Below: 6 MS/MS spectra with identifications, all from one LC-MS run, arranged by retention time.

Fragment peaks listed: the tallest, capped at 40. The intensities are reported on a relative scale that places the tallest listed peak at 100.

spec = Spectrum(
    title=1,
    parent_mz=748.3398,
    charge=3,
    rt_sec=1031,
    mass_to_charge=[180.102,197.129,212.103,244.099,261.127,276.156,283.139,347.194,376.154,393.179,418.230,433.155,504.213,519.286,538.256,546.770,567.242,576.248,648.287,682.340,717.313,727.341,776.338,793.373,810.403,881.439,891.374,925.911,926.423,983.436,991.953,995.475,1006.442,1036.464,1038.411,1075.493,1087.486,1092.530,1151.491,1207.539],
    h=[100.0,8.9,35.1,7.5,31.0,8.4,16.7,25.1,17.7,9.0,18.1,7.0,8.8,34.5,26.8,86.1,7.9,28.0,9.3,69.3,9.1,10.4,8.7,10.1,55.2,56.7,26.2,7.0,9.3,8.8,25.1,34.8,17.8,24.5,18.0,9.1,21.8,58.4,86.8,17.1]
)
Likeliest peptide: LM(ox)DQSKTSEDPNAQYTAAEK
Confidence: 0.99
Peak annotations:
276.16	y2
347.19	y3
418.23	y4
682.34	y6
810.40	y7
881.44	y8
995.48	y9
1092.53	y10
546.77	y10^2+
991.95	y18^2+
261.13	b2
376.15	b3
504.21	b4
1036.46	b9
1151.49	b10
576.25	b10^2+
717.31	b13^2+
793.37	y7-NH3
538.26	y10-NH3^2+
983.44	y18-NH3^2+
197.13	b2-CH4SO
1087.49	b10-CH4SO
567.24	b10-H2O^2+
212.10	internal-PN
283.14	internal-PNA
393.18	internal-QYT
433.16	internal-TSED

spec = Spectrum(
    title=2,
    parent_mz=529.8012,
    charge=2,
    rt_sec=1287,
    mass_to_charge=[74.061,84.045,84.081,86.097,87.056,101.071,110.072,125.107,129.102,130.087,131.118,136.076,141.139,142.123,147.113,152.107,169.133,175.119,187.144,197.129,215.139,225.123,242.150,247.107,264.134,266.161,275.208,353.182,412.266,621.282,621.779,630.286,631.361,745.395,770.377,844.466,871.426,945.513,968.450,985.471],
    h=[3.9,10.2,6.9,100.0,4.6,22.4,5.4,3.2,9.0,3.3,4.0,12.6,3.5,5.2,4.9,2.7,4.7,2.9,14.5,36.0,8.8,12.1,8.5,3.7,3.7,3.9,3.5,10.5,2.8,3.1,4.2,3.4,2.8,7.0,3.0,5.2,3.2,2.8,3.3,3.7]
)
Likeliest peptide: ITVNSAQAVR
Confidence: 0.99
Peak annotations:
175.12	y1
745.40	y7
844.47	y8
945.51	y9
215.14	b2
197.13	b2-H2O
187.14	a2
74.06	imm. T
84.05	imm. Q-NH3
86.10	imm. L/I
87.06	imm. N
101.07	imm. Q

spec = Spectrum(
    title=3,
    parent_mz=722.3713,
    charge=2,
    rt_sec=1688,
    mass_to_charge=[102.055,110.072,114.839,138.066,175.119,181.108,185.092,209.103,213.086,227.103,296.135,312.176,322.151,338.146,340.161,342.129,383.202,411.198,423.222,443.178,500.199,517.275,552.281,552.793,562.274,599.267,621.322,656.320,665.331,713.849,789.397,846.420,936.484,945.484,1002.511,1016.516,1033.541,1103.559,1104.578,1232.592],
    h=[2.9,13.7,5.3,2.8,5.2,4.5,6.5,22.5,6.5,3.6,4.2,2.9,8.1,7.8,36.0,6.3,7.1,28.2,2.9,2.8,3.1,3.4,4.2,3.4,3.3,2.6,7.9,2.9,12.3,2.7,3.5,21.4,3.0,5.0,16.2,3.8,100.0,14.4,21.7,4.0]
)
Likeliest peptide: TTHAPGAVNFATTR
Confidence: 0.90
Peak annotations:
175.12	y1
936.48	y9
1033.54	y10
517.28	y10^2+
1104.58	y11
552.79	y11^2+
621.32	y12^2+
340.16	b3
411.20	b4
1016.52	y10-NH3
185.09	b2-H2O
322.15	b3-H2O
383.20	a4
181.11	internal-HA-CO
209.10	internal-HA
110.07	imm. H

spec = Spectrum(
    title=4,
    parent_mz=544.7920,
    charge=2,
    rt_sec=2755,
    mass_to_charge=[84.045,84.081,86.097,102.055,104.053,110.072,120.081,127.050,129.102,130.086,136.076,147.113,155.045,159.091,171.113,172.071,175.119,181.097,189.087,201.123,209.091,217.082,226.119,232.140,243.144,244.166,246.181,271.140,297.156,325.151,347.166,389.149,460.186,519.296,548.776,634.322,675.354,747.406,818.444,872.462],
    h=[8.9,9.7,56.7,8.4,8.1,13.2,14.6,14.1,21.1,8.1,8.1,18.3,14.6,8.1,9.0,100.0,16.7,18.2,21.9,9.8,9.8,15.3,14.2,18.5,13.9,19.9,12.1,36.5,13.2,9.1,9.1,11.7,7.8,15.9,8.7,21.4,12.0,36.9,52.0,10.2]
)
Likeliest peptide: GNVALDGCIVK
Confidence: 0.90
Peak annotations:
147.11	y1
246.18	y2
519.30	y5
634.32	y6
747.41	y7
818.44	y8
172.07	b2
271.14	b3
129.10	y1-H2O
130.09	y1-NH3
155.05	b2-NH3
325.15	b4-NH3
243.14	a3
171.11	internal-VA
389.15	internal-LDGC
84.08	imm. K-NH3
86.10	imm. L/I

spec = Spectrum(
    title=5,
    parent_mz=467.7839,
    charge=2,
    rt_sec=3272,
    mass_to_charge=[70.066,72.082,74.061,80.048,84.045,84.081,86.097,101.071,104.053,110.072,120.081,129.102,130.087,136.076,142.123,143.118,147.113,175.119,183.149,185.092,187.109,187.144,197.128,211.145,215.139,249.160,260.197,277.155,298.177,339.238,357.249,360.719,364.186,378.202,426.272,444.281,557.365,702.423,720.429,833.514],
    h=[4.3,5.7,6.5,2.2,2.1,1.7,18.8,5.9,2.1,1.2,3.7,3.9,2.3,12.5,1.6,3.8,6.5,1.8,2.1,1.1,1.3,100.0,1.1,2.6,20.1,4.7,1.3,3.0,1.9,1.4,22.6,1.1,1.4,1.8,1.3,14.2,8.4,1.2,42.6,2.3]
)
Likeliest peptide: TLYLSPLK
Confidence: 0.99
Peak annotations:
147.11	y1
260.20	y2
357.25	y3
444.28	y4
557.37	y5
720.43	y6
360.72	y6^2+
833.51	y7
215.14	b2
378.20	b3
129.10	y1-H2O
130.09	y1-NH3
339.24	y3-H2O
426.27	y4-H2O
702.42	y6-H2O
197.13	b2-H2O
74.06	a1
187.14	a2
183.15	internal-PL-CO
185.09	internal-SP
211.15	internal-PL
249.16	internal-LY-CO
277.16	internal-LY
298.18	internal-LSP
364.19	internal-YLS
70.07	imm. P
84.08	imm. K-NH3
86.10	imm. L/I
136.08	imm. Y

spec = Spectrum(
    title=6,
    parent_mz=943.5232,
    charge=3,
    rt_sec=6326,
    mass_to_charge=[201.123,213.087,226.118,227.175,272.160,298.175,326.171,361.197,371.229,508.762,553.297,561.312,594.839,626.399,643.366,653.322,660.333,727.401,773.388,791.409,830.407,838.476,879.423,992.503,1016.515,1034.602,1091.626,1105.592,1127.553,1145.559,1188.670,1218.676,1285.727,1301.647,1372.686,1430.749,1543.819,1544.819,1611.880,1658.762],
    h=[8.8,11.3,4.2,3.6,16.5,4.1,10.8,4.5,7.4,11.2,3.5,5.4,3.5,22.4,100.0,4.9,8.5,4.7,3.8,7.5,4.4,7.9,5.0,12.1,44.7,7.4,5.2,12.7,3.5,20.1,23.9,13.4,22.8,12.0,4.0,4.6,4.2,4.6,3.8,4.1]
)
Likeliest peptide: LGPAQDAPEILLPDLPPGPVPDPALVAR
Confidence: 0.90
Peak annotations:
626.40	y6
838.48	y8
1034.60	y10
1091.63	y11
1188.67	y12
594.84	y12^2+
1285.73	y13
643.37	y13^2+
653.32	b7
879.42	b9
992.50	b10
1105.59	b11
1218.68	b12
1430.75	b14
1543.82	b15
213.09	internal-PD
226.12	internal-GPA
227.18	internal-IL
326.17	internal-LPD
1544.82	b15 isotope

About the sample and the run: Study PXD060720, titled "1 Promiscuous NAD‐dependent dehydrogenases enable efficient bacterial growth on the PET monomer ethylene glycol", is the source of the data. The analysed material came from Paracoccus denitrificans SD1. Cell pellets lysed in detergent with heat and sonication, reduced (TCEP), alkylated (iodoacetamide), SP3 cleanup and tryptic digest, C18 desalting; nanoLC C18 reversed-phase, Orbitrap, data-independent acquisition. Conditions of this sample: material: cells. Digestion of the proteins employed trypsin. Acquired on Orbitrap Exploris 480 with HCD.